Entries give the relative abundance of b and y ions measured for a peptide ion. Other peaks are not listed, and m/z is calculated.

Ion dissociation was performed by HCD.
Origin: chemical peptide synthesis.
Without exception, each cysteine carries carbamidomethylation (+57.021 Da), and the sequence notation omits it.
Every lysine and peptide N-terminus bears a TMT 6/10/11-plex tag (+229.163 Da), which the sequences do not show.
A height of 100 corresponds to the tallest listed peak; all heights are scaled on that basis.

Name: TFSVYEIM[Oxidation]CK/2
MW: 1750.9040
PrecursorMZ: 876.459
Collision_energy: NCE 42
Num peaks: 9
331.218 65 b1
376.276 52 y1
478.286 46 b2
536.306 41 y2
565.318 100 b3
664.387 59 b4
827.450 45 b5
956.493 66 b6
1069.577 13 b7

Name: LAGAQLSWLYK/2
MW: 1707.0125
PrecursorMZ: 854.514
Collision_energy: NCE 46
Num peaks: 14
343.254 100 b1
376.276 74 y1
414.291 48 b2
471.313 63 b3
519.813 6 y6++
539.339 38 y2
542.350 63 b4
652.423 16 y3
670.409 79 b5
783.493 26 b6
838.502 7 y4
870.525 24 b7
925.534 6 y5
1056.604 2 b8

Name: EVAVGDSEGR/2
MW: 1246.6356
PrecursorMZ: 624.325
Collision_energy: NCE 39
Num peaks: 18
175.119 22 y1
232.140 65 y2
359.213 55 b1
361.183 4 y3
448.215 100 y4
458.281 32 b2
529.318 50 b3
563.242 4 y5
620.263 12 y6
628.387 26 b4
685.408 8 b5
719.332 8 y7
790.369 17 y8
800.435 42 b6
887.467 9 b7
889.437 20 y9
1016.510 9 b8
1073.531 6 b9

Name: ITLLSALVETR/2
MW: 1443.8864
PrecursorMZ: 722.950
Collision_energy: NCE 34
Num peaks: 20
175.119 23 y1
276.167 100 y2
343.254 61 b1
405.209 4 y3
444.302 22 b2
504.278 3 y4
557.386 21 b3
617.362 3 y5
670.470 19 b4
688.399 6 y6
757.502 10 b5
775.431 17 y7
828.539 17 b6
888.515 12 y8
941.623 15 b7
1001.599 8 y9
1040.692 9 b8
1102.647 28 y10
1169.734 12 b9
1270.782 2 b10

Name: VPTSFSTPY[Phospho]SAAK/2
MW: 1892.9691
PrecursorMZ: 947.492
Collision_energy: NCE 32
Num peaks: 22
329.239 100 b1
376.276 21 y1
426.291 2 b2
447.313 11 y2
473.236 7 y6++
518.350 5 y3
523.760 1 y7++
527.339 5 b3
605.382 5 y4
614.371 7 b4
761.440 8 b5
783.376 13 y12++
848.472 8 b6
945.464 41 y6
949.519 14 b7
1046.512 10 y7
1133.544 8 y8
1280.613 4 y9
1367.645 4 y10
1447.671 1 b11
1518.708 2 b12
1565.745 24 y12

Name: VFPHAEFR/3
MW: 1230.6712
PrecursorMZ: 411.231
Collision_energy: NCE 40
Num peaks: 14
175.119 24 y1
322.187 37 y2
329.239 77 b1
330.167 7 y5++
355.713 5 b4++
378.693 2 y6++
391.232 1 b5++
451.230 7 y3
452.227 1 y7++
476.307 100 b2
522.267 31 y4
573.360 4 b3
659.326 11 y5
756.379 3 y6

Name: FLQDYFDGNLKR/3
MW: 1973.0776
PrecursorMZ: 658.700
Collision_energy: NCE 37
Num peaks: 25
175.119 18 y1
323.234 2 y3++
377.239 18 b1
408.766 100 y5++
466.280 2 y6++
490.323 13 b2
532.377 1 y2
539.814 2 y7++
618.381 9 b3
621.346 39 y8++
678.859 4 y9++
733.408 43 b4
742.888 6 y10++
799.430 14 y11++
816.525 11 y5
896.472 10 b5
900.490 11 b11++
931.552 4 y6
1043.540 3 b6
1078.621 3 y7
1158.567 21 b7
1241.684 3 y8
1329.631 2 b9
1356.711 3 y9
1442.715 1 b10

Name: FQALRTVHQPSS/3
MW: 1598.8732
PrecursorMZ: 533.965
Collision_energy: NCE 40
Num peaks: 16
106.050 2 y1
193.082 16 y2
290.135 41 y3
377.239 8 b1
423.263 13 b5++
473.787 20 b6++
505.297 9 b2
523.321 48 b7++
576.334 11 b3
591.851 100 b8++
655.880 23 b9++
689.418 6 b4
946.567 1 b6
1024.553 1 y9
1045.636 7 b7
1182.694 4 b8